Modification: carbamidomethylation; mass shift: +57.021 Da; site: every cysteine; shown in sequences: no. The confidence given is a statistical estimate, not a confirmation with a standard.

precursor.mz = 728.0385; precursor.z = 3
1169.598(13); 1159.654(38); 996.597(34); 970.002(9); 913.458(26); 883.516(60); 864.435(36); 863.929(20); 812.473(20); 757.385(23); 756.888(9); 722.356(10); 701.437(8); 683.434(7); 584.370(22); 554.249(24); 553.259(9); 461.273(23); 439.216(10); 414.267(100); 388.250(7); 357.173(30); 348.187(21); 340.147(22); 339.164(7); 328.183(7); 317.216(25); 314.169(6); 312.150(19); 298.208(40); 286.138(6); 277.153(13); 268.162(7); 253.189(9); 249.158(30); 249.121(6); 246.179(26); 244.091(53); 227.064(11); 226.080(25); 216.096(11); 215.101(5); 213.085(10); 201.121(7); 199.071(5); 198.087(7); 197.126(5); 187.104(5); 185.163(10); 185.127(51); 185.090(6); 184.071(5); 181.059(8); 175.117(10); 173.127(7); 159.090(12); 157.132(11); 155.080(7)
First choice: QDIVDVAASNPDFSTLVAAVK + a sodium ion in place of a proton (+21.982 Da) (site open) (toss-up)
Fragment annotation:
1169.598(13) <y11>; 1159.654(38) <none>; 996.597(34) <none>; 970.002(9) <y19++>; 913.458(26) <y18++>; 883.516(60) <none>; 864.435(36) <y17++ isotope>; 863.929(20) <y17++>; 812.473(20) <none>; 757.385(23) <none>; 756.888(9) <y15++>; 722.356(10) <parent-NH3+++>; 701.437(8) <y7>; 683.434(7) <y7-H2O>; 584.370(22) <none>; 554.249(24) <b5-NH3>; 553.259(9) <b5-H2O>; 461.273(23) <none>; 439.216(10) <b4-NH3>; 414.267(100) <none>; 388.250(7) <y4>; 357.173(30) <b3>; 348.187(21) <none>; 340.147(22) <b3-NH3>; 339.164(7) <b3-H2O>; 328.183(7) <internal DIV>; 317.216(25) <y3>; 314.169(6) <internal VDV>; 312.150(19) <none>; 298.208(40) <none>; 286.138(6) <internal DVA>; 277.153(13) <none>; 268.162(7) <none>; 253.189(9) <none>; 249.158(30) <none>; 249.121(6) <none>; 246.179(26) <y2>; 244.091(53) <b2>; 227.064(11) <b2-NH3>; 226.080(25) <b2-H2O>; 216.096(11) <a2>; 215.101(5) <none>; 213.085(10) <none>; 201.121(7) <none>; 199.071(5) <none>; 198.087(7) <none>; 197.126(5) <none>; 187.104(5) <none>; 185.163(10) <none>; 185.127(51) <none>; 185.090(6) <none>; 184.071(5) <none>; 181.059(8) <none>; 175.117(10) <none>; 173.127(7) <none>; 159.090(12) <none>; 157.132(11) <none>; 155.080(7) <none>

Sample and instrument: Proteolysis was carried out with trypsin. Note that the instrument was Q Exactive.